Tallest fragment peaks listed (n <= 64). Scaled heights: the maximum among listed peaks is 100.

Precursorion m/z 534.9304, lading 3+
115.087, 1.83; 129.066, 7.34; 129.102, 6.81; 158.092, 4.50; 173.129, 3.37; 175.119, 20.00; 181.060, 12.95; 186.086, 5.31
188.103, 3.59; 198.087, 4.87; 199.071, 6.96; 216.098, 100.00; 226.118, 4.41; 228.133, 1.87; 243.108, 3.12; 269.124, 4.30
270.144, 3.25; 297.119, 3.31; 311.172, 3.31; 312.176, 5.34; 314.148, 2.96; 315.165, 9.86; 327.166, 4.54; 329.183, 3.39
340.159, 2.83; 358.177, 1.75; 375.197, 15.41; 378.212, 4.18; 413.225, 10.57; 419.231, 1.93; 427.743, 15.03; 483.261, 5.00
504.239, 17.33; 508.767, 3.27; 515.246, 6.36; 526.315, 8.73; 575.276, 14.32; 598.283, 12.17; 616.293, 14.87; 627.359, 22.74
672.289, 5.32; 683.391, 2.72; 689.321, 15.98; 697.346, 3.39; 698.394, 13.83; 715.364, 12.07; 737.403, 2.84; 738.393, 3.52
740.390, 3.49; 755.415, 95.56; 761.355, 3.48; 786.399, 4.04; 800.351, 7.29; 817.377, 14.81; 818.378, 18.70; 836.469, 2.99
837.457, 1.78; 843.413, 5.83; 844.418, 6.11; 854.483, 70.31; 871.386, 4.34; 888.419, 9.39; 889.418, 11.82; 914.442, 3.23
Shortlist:
1. KEAGETVAGANAEAER (firm)
Mods: none
Elemental formula: C64H107N21O27
Intensity explained: 31%
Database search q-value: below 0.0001
Protein's organism: Amycolatopsis mediterranei
Neutral mass: 1601.769 Da
Stretches of unproven order: K1-A3, G4-E5, A14-E15
Peak labels: 175.119 y(1), 504.239 y(4), 689.321 y(6), 375.197 y(3), 616.293 b(6), 817.377 y(8), 575.276 y(5), 598.283 b(6)-H2O, 715.364 b(7), 888.419 y(9), 800.351 y(8)-NH3, 515.246 b(5), 844.418 b(9) 13C, 843.413 b(9), 672.289 y(6)-NH3, 158.092 y(1)-NH3, 871.386 y(9)-NH3, 786.399 b(8), 188.103 y(3)^2+, 329.183 b(3), 697.346 b(7)-H2O, 311.172 b(3)-H2O, 914.442 b(10), 243.108 int(GAN), 314.148 int(AGAN), 228.133 int(VAG), 358.177 y(3)-NH3
Likely co-fragmented peptide: SQVGATITHR/2 at m/z 535.29, with 216.098 b(2), 312.176 y(2), 315.165 b(3), 413.225 y(3), 627.359 y(5), 698.394 y(6), 755.415 y(7), 854.483 y(8)

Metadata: The sample is from Amycolatopsis mediterranei S699. Proteolysis was carried out with trypsin. Note that the instrument was Q Exactive.